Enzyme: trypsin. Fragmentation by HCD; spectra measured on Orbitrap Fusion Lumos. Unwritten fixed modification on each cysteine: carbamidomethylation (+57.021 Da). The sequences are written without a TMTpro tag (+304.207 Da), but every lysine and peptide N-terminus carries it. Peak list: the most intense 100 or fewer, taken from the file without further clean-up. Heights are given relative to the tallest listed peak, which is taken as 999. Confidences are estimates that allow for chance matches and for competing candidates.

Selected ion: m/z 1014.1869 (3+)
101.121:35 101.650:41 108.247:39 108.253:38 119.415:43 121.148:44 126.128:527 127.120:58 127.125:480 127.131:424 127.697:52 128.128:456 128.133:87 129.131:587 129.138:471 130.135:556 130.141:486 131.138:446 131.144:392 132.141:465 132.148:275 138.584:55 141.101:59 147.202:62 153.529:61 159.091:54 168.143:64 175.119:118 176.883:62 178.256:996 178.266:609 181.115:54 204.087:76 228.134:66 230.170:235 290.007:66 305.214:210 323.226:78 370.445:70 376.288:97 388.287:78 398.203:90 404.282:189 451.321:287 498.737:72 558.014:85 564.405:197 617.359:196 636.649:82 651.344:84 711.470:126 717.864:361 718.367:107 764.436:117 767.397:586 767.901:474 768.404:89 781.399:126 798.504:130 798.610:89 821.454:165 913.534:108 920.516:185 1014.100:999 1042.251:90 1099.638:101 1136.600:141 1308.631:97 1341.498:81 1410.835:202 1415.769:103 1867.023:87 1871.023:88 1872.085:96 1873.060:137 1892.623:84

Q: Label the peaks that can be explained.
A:
126.128 → reporter
127.120 → reporter
127.125 → reporter
127.131 → reporter
128.128 → reporter
128.133 → reporter
129.131 → reporter
129.138 → reporter
130.135 → reporter
130.141 → reporter
131.138 → reporter
131.144 → reporter
132.141 → reporter
132.148 → reporter
159.091 → imm(W)
305.214 → tag ion
376.288 → a1
404.282 → b1
451.321 → y1
564.405 → y2
651.344 → b3
711.470 → y3
764.436 → b4
798.504 → y4
821.454 → b5
913.534 → y5
920.516 → b6
1136.600 → b8
1308.631 → b10
1415.769 → y10

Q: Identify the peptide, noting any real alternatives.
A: VSCLGVTDDGM(ox)AVATGSWDSFLK
Chance of being right: 90%